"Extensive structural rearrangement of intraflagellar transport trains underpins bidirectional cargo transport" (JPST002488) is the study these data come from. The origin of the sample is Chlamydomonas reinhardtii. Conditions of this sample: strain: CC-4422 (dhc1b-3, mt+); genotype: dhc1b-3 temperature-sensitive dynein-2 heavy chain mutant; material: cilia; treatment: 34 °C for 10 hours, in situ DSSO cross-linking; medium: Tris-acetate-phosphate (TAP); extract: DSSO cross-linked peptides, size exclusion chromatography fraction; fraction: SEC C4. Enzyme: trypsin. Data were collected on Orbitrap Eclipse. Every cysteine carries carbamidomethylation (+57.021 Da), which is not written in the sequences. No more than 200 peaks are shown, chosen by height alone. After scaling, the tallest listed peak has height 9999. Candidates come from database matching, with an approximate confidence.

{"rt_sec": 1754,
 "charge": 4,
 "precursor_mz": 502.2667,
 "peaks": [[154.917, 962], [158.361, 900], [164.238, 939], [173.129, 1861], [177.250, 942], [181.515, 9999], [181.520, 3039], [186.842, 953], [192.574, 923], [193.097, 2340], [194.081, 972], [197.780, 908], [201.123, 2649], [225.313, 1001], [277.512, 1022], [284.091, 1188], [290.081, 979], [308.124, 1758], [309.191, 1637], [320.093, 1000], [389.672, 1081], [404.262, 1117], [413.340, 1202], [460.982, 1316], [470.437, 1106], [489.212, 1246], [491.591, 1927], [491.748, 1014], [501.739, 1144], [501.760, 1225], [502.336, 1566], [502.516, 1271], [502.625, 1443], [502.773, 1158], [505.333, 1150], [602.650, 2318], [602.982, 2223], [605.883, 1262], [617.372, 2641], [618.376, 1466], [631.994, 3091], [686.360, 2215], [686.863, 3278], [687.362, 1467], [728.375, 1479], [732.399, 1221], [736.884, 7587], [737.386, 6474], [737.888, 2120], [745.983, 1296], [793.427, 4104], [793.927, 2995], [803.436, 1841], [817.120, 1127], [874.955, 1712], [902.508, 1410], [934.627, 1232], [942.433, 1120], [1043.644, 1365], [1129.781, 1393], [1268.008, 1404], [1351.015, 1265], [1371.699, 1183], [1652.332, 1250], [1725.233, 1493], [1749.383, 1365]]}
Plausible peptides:
#1 LSGYITGQHFVADGGVTKR (prob. 99%)
Mods: none
Molecular formula: C89H140N26O27
Mass error: -0.2 ppm
Bond coverage: 10 of 18
Protein match: Uncharacterized protein (CHLRE_01g047600v5, A8HN44)
Location: 225-243
Protein's organism: Chlamydomonas reinhardtii
Neutral mass: 2005.038 Da
Annotation:
173.129 a2
201.123 b2
308.124 int. SGY
309.191 y6^2
404.262 y3
491.591 y14^3
602.650 y17^3
602.982 y17^3+i
617.372 y6
618.376 y6+i
686.360 y13^2
686.863 y13^2+i
687.362 y13^2+2i
728.375 y14-NH3^2
732.399 y7
736.884 y14^2
737.386 y14^2+i
737.888 y14^2+2i
793.427 y15^2
793.927 y15^2+i
803.436 y8
874.955 y16^2
902.508 y9